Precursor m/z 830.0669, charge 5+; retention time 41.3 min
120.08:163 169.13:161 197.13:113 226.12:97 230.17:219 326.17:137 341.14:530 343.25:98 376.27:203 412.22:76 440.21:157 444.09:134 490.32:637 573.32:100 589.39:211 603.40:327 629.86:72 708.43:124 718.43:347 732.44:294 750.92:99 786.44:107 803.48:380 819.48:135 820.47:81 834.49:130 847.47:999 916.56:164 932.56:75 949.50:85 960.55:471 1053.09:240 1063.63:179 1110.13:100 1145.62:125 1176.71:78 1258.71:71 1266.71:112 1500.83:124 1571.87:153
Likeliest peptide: [TMT6plex]-LFVEEIPVEIIRPPQDILEAPGADVIFLAELNK[TMT6plex]
Conf.: 90%
Formula: C188[13C]8H315N41[15N]2O54 | Monoisotopic mass: 4145.3434 Da | Explained intensity: 82% | Observed mass: 4145.298 Da | Residues the ladder does not order: P7-R12, P13-D16, I17-V25, L31-N32
Annotation: y1 (376.27), y3 (603.40), y4 (732.44), y5 (803.48), y6 (916.56), y7 (1063.63), y8 (1176.71), b1 (343.25), b2 (490.32), b3 (589.39), b4 (718.43), b5 (847.47), b6 (960.55), b12²⁺ (834.49), b16²⁺ (1053.09), a5 (819.48), a6 (932.56), int. PV-CO (169.13), int. PV (197.13), int. PQ (226.12), int. PVE (326.17), int. PQD (341.14), int. PGADV (440.21), int. PVEIIR (708.43), F immonium (120.08), intact tag (230.17)

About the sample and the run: The peptides result from digestion with trypsin. The experiment used HCD for fragmentation.